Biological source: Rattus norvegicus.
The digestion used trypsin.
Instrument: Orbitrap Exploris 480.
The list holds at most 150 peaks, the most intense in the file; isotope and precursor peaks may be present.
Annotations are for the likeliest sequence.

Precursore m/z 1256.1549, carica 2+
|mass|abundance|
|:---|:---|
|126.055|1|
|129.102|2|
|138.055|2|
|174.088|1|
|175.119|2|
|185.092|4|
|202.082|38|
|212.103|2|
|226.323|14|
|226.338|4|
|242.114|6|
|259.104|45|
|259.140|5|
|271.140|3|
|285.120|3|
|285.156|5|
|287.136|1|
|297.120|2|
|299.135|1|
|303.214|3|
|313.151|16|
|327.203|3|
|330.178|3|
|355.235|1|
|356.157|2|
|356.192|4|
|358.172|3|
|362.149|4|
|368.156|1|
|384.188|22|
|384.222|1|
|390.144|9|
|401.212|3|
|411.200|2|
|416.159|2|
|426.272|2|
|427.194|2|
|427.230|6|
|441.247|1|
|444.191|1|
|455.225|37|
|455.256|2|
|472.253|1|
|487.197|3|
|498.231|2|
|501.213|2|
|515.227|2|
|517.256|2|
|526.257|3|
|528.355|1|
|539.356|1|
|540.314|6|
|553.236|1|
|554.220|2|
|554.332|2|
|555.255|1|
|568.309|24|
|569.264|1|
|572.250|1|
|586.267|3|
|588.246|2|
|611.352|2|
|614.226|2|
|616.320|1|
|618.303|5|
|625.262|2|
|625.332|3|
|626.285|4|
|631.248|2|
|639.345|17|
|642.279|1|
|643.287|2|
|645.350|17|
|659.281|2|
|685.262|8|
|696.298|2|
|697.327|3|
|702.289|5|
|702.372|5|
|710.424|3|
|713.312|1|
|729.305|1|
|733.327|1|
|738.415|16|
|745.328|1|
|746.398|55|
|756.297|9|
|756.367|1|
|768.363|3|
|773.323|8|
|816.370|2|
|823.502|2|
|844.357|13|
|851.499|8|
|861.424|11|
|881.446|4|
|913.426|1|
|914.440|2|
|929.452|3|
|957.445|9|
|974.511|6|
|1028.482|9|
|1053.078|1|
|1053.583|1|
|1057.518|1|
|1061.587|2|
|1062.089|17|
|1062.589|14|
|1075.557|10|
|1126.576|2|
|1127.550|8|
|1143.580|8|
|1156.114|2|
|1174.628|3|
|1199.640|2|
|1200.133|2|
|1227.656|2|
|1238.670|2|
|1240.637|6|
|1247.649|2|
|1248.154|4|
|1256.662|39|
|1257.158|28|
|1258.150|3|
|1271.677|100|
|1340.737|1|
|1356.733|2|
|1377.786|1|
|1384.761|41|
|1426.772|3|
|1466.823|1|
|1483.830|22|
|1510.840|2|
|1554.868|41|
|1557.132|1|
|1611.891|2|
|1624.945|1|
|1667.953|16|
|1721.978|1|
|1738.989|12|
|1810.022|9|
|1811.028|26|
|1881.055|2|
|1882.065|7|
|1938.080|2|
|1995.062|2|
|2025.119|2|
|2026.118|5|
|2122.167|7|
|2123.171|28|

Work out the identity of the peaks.
303.21	y2
645.35	y5
746.40	y6
861.42	y7
974.51	y8
1075.56	y9
1174.63	y10
1271.68	y11
1384.76	y12
1483.83	y13
1554.87	y14
1667.95	y15
1738.99	y16
1810.02	y17
1881.06	y18
1938.08	y19
2025.12	y20
2122.17	y21
1061.59	y21²⁺
202.08	b2
259.10	b3
390.14	b4
487.20	b5
631.25	b7
702.29	b8
773.32	b9
844.36	b10
957.45	b11
1028.48	b12
1127.55	b13
1240.64	b14
129.10	y1-H2O
1053.08	y21-NH3²⁺
614.23	b7-NH3
685.26	b8-NH3
756.30	b9-NH3
174.09	a2
362.15	a4
745.33	a9
816.37	a10
929.45	a11
1247.65	p-NH3²⁺
185.09	internal PS
242.11	internal PSG
271.14	internal GAAA
287.14	internal SGAA
313.15	internal PSGA
327.20	internal AAAI
355.24	internal AIAV
384.19	internal PSGAA
444.19	internal TPMN
455.23	internal PSGAAA
1053.58	y21-NH3²⁺ isotope
1248.15	p-NH3²⁺ isotope

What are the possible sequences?
NSGMPSGAAAIAVLPVTLDTPMNRK
Probability: 99%

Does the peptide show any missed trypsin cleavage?
Yes; the enzyme missed 1, after R24.

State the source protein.
Dihydropteridine reductase (Qdpr, P11348), residues 165 to 189.

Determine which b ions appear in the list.
b2, b3, b4, b5, b7, b8, b9, b10, b11, b12, b13 and b14.

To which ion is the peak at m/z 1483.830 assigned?
The signal at m/z 1483.830 is annotated y13: the last 13 residues (VLPVTLDTPMNRK), charge 1+.